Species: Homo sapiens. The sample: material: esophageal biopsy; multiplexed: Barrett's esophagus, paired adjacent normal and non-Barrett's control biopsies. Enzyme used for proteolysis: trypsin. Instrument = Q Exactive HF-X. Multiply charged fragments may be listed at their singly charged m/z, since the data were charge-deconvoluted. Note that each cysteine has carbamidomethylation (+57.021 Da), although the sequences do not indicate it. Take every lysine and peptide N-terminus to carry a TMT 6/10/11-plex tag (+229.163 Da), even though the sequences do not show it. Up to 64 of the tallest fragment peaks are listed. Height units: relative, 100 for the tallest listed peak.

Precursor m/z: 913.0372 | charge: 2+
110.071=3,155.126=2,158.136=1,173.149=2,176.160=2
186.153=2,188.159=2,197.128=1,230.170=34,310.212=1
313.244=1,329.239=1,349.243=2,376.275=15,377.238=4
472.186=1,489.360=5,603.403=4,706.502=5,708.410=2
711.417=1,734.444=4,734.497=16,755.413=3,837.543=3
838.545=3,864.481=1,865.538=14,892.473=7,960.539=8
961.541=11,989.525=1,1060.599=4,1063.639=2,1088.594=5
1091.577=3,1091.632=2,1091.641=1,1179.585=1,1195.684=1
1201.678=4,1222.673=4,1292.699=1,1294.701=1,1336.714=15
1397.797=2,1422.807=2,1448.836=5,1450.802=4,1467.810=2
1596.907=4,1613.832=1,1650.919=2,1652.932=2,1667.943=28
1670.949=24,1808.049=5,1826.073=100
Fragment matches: 376.275 [y1 +K], 489.360 [y2 +I], 603.403 [y3 +N], 734.444 [y4 +M], 960.539 [y6 +PE], 1091.577 [y7 +M], 1448.836 [y8 +K], 377.238 [b1 +F], 734.497 [b2 +K], 865.538 [b3 +M], 1091.632 [b5 +PE], 1222.673 [b6 +M], 1336.714 [b7 +N], 349.243 [a1], 706.502 [a2], 837.543 [a3], 1063.639 [a5], 472.186 [internal PEMN], 230.170 [cleaved tag]
Best hit: FKMPEMNIK (prob. 99%)
Monoisotopic mass: 1824.0610 Da; Mass error: -0.6 ppm; Intensity explained: 37%